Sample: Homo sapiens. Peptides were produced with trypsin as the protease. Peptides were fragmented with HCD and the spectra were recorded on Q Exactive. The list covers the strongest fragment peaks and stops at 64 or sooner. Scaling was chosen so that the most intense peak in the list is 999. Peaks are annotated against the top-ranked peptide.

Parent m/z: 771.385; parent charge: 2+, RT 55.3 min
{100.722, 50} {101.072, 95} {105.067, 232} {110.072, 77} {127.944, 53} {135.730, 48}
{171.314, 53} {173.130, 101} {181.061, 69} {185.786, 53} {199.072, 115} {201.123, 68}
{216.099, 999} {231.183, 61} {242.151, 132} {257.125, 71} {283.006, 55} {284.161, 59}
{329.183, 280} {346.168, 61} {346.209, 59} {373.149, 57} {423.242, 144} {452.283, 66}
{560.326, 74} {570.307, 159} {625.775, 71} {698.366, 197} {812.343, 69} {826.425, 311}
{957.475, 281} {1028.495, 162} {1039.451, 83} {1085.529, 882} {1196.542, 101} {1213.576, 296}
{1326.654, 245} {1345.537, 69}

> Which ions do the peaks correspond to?
423.24 -> y3; 570.31 -> y4; 698.37 -> y5; 826.43 -> y6; 957.48 -> y7; 1028.50 -> y8; 1085.53 -> y9; 1213.58 -> y10; 1326.65 -> y11; 216.10 -> b2; 329.18 -> b3; 1196.54 -> y10-NH3; 199.07 -> b2-NH3; 242.15 -> internal QL; 257.13 -> internal QQ; 101.07 -> immonium Q

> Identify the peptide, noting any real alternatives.
SQLQGAMQQFNQR(+6.02) (0.99)

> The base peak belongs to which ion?
The ion at m/z 216.099 is b2, corresponding to the first 2 residues (SQ), charge 1+.